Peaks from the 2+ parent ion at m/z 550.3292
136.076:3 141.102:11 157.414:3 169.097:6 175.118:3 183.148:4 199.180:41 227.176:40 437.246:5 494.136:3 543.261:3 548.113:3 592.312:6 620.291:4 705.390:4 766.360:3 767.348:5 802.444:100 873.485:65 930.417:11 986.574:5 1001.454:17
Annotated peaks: 141.102 -> AP-CO internal | 169.097 -> AP internal | 199.180 -> a2 | 227.176 -> b2 | 437.246 -> y7++ | 543.261 -> PIW(diox)N internal | 592.312 -> y4 | 705.390 -> y5 | 802.444 -> y6 | 873.485 -> y7 | 986.574 -> y8
Sequences that fit:
1. ILAPIW(diox)NLK (prob. 0.85)
2. other (prob. 0.15)
Mods: dioxidation on W6
Formula: C53H86N12O13
Monoisotopic mass: 1098.6437 Da
Matched intensity: 83%
Backbone bonds with an ion: 5 of 8
Protein match: Nuclear pore complex protein Nup154 (LOC113504413, A0A7E5WNZ7)
Taxon: Trichoplusia ni
Precursor neutral mass: 1098.644 Da
Residues whose order the peaks leave open: W6-K9

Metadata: The study's record names Spodoptera frugiperda and Trichoplusia ni. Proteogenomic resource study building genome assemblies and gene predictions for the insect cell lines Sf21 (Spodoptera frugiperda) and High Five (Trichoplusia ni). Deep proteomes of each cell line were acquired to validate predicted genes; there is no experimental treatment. Sample details: strain: High Five; material: cells; extract: tryptic peptides, high pH reversed-phase prefractionated; method: MaxQuant Andromeda peak list, HCD FTMS. Peptides were generated by digestion with trypsin. Where isotope peaks gave a fragment's charge, it was converted to its singly charged m/z.